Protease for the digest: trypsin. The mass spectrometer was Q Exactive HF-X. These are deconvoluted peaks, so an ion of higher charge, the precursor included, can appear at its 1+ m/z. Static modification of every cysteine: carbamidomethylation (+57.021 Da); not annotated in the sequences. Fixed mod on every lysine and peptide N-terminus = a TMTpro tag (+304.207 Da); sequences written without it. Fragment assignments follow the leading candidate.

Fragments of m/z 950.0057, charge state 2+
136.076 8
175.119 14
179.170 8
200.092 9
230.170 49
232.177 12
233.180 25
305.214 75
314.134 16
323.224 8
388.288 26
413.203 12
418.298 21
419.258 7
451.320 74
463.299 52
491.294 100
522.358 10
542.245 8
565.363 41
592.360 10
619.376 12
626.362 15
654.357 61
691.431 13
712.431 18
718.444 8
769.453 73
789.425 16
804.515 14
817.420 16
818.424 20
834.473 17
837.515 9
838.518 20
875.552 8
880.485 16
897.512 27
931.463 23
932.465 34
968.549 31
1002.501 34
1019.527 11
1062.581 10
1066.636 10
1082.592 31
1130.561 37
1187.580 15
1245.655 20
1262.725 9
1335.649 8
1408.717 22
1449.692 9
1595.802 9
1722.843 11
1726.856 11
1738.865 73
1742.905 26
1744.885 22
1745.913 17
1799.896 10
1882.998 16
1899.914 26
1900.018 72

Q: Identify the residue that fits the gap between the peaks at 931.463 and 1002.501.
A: Observed 71.038, residue mass 71.037, matched to alanine (A).

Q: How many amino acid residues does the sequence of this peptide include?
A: Residues: 10.

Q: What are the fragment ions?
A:
mz,ion
451.320,y1 +K
565.363,y2 +N
712.431,y3 +F
769.453,y4 +G
897.512,y5 +Q
968.549,y6 +A
1082.592,y7 +N
1245.655,y8 +Y
1408.717,y9 +Y
491.294,b1 +W
654.357,b2 +Y
817.420,b3 +Y
931.463,b4 +N
1002.501,b5 +A
1130.561,b6 +Q
1187.580,b7 +G
880.485,y5-17
463.299,a1
626.362,a2
789.425,a3
136.076,imm Y
305.214,intact tag

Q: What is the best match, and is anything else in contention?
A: WYYNAQGFNK, 0.99

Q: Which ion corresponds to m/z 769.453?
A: The peak at m/z 769.453 belongs to y4, i.e. the last 4 residues (GFNK), charge 1+.

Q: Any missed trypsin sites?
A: Missed cleavages: none.

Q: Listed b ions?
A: b1, b2, b3, b4, b5, b6 and b7.

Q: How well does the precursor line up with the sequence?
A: The mass error is -0.2 ppm, as the calculated m/z is 950.0059.